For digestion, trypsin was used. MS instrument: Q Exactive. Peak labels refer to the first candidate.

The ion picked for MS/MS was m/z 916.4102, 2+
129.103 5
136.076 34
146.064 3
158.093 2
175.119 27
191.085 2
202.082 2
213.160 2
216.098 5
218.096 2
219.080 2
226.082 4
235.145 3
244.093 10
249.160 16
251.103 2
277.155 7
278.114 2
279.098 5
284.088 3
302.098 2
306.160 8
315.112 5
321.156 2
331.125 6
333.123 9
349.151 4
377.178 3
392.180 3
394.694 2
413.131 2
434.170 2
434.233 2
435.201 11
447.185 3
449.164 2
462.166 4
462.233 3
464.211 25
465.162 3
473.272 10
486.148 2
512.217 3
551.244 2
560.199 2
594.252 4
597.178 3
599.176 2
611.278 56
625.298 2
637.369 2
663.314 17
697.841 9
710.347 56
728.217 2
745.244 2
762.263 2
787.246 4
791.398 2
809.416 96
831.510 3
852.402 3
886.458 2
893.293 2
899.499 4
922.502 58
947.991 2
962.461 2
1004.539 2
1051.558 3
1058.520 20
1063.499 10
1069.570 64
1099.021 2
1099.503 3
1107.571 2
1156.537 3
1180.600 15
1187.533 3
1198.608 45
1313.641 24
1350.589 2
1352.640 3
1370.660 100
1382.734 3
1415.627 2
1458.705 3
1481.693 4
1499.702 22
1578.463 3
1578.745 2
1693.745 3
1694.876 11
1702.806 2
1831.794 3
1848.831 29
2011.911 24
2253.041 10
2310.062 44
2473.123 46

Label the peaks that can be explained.
158.093 (y1-NH3), 175.119 (y1), 191.085 (a2), 202.082 (SN internal), 213.160 (IV internal), 216.098 (NE-CO internal), 219.080 (b2), 226.082 (NE-H2O internal), 244.093 (NE internal), 284.088 (EGD-H2O internal), 302.098 (EGD internal), 315.112 (b3-H2O), 331.125 (SNE internal), 333.123 (b3), 377.178 (y3), 434.170 (a4), 447.185 (y4-NH3), 449.164 (GDEF internal), 462.166 (b4), 464.211 (y4), 594.252 (y5-NH3), 611.278 (y5), 710.347 (y6), 745.244 (b7-H2O), 791.398 (y7-H2O), 809.416 (y7), 893.293 (b8-NH3), 922.502 (y8), 1051.558 (y9-H2O), 1069.570 (y9), 1180.600 (y10-H2O), 1198.608 (y10), 1313.641 (y11), 1352.640 (y12-H2O), 1370.660 (y12), 1481.693 (y13-H2O), 1499.702 (y13)

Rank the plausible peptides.
MSNEGDEFIVVFSSDR
Posterior probability: 0.99

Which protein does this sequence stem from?
Sulfurtransferase-like selenium metabolism protein YedF (yedF, A0AAE6IVE8, Treponema phagedenis), residues 80 to 95.

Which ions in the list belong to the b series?
b2, b3 and b4.